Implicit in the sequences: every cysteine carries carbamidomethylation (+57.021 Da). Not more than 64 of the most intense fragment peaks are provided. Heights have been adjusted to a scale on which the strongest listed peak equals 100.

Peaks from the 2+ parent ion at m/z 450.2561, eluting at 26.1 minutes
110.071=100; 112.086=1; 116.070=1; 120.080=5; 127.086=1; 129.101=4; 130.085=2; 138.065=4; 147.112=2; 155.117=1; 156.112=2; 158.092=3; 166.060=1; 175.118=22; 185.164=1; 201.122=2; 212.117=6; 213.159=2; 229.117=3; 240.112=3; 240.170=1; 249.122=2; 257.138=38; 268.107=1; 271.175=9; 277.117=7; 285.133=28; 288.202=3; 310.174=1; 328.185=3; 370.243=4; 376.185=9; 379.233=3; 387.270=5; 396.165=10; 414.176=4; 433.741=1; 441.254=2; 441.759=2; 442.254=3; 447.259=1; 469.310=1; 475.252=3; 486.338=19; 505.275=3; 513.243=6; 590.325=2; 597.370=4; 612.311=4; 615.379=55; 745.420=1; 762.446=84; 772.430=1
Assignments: 110.071 imm(H), 112.086 imm(R-NH3), 120.080 imm(F), 158.092 y1-NH3, 175.118 y1, 185.164 int. VI-CO, 201.122 int. EV-CO, 213.159 int. VI, 229.117 int. EV, 249.122 int. FE-CO, 257.138 a2, 271.175 y2-NH3, 277.117 int. FE, 285.133 b2, 288.202 y2, 310.174 int. EVV-H2O, 328.185 int. EVV, 370.243 y3-NH3, 376.185 int. FEV, 387.270 y3, 396.165 b3-H2O, 414.176 b3, 441.254 precursor-H2O++, 441.759 precursor-H2O++ isotope, 469.310 y4-NH3, 475.252 int. FEVV, 486.338 y4, 513.243 b4, 597.370 y5-H2O, 612.311 b5, 615.379 y5, 745.420 y6-NH3, 762.446 y6
Likeliest peptide: HFEVVIR
Match probability: 99%
Molecular formula: C42H66N12O10
Calculated mass: 898.5025 Da
Bond coverage: 6 of 6
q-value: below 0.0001
From protein: DNA-directed RNA polymerase subunit beta' (rpoC, A5FIJ4)
Position in protein: 1258-1264
Stretches of unproven order: none

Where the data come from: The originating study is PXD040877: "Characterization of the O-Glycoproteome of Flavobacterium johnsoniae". The material is from Flavobacterium johnsoniae UW101. Recorded for this sample: strain: UW101; material: soluble fraction; extract: SDS-PAGE gel bands, trypsin digest. Digestion was done with trypsin. These spectra were measured on Orbitrap Fusion Lumos.